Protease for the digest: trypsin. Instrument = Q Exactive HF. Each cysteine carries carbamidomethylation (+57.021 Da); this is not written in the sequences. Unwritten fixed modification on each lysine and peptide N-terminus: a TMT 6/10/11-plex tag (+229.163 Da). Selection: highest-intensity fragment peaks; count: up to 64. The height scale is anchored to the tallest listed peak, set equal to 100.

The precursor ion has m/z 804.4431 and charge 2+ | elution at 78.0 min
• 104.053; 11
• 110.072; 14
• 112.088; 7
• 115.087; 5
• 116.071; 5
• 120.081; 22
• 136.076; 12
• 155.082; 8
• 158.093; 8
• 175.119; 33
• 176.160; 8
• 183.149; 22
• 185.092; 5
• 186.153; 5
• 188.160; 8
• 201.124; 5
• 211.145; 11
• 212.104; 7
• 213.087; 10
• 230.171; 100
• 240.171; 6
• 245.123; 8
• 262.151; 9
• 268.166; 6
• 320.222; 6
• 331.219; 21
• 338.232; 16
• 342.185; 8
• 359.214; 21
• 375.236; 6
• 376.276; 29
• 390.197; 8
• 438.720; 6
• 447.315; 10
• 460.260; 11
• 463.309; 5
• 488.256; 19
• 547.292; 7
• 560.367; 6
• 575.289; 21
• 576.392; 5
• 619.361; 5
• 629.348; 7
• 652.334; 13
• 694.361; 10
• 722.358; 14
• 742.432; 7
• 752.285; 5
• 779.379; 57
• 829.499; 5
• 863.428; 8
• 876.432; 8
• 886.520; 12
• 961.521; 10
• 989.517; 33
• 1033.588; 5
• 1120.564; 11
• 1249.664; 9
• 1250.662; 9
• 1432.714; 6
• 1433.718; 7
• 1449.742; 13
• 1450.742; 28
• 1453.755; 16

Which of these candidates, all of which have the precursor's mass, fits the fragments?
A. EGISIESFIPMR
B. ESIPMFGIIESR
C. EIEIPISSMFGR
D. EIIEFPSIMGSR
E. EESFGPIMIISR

Answer: E, EESFGPIMIISR. Matching the b and y ions to the spectrum gives 3 for A, 4 for B, 3 for C, 4 for D and 16 for E.

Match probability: 99%
Fragment assignments: 104.053 -> immonium M | 112.088 -> immonium R-NH3 | 120.081 -> immonium F | 155.082 -> int(GP) | 158.093 -> y1-NH3 | 175.119 -> y1 | 183.149 -> int(PI-CO) | 201.124 -> int(IS) | 211.145 -> int(PI) | 230.171 -> cleaved tag | 245.123 -> y2-NH3 | 262.151 -> y2 | 268.166 -> int(GPI) | 331.219 -> a1 | 342.185 -> int(PIM) | 359.214 -> b1 | 375.236 -> y3 | 460.260 -> a2 | 488.256 -> b2 | 547.292 -> a3 | 575.289 -> b3 | 619.361 -> y5 | 694.361 -> a4 | 722.358 -> b4 | 779.379 -> b5 | 829.499 -> y7 | 876.432 -> b6 | 886.520 -> y8 | 961.521 -> a7 | 989.517 -> b7 | 1033.588 -> y9 | 1120.564 -> b8 | 1249.664 -> y11 | 1250.662 -> y11 isotope